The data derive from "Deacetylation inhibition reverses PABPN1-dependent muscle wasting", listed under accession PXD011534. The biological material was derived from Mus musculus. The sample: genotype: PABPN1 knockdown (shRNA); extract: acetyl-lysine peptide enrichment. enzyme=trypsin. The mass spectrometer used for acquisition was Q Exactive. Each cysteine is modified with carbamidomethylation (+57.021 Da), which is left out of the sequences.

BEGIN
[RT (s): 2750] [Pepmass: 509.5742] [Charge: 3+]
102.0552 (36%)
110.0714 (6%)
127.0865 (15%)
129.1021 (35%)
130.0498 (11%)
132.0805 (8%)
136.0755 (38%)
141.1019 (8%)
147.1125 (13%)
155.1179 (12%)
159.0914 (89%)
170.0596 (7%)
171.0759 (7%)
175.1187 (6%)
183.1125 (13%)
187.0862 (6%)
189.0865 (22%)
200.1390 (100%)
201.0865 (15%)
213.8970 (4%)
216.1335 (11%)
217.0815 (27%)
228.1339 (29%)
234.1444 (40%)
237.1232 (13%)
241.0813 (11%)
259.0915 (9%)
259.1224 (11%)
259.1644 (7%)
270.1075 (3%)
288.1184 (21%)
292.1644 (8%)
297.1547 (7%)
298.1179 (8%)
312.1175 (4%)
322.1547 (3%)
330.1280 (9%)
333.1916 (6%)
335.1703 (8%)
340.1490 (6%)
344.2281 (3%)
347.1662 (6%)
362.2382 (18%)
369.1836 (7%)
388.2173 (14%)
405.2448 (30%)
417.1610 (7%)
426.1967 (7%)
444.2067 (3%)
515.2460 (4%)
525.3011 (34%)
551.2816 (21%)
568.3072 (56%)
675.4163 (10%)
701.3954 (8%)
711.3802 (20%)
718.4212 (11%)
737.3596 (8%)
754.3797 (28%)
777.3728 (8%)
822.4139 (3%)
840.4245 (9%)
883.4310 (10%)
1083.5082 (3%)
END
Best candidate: NISEAEEWYK(carb)SK
P(correct): 0.90
Modified residues: carbamylation on K10 | Monoisotopic mass: 1525.7049 Da | Precursor mass error: -2.7 ppm | Bond coverage: 9 of 11 | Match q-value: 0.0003 | Source protein: Desmin (Des, P31001) | Position in protein: 287-298 | Taxon: Mus musculus | Measured neutral mass: 1525.701 Da
Fragment matches:
102.0552 → imm(E)
129.1021 → y1-H2O
136.0755 → imm(Y)
147.1125 → y1
159.0914 → imm(W)
189.0865 → internal SE-CO
200.1390 → a2
201.0865 → internal EA
216.1335 → y2-H2O
217.0815 → internal SE
228.1339 → b2
234.1444 → y2
241.0813 → internal EE-H2O
259.0915 → internal EE
270.1075 → internal SEA-H2O
288.1184 → internal SEA
297.1547 → b3-H2O
312.1175 → internal EAE-H2O
330.1280 → internal EAE
335.1703 → internal YK(carb)
369.1836 → y5-NH3^2
388.2173 → y3-NH3
405.2448 → y3
417.1610 → internal SEAE
426.1967 → b4-H2O
444.2067 → b4
515.2460 → b5
551.2816 → y4-NH3
568.3072 → y4
737.3596 → y5-NH3
754.3797 → y5
883.4310 → y6
1083.5082 → y8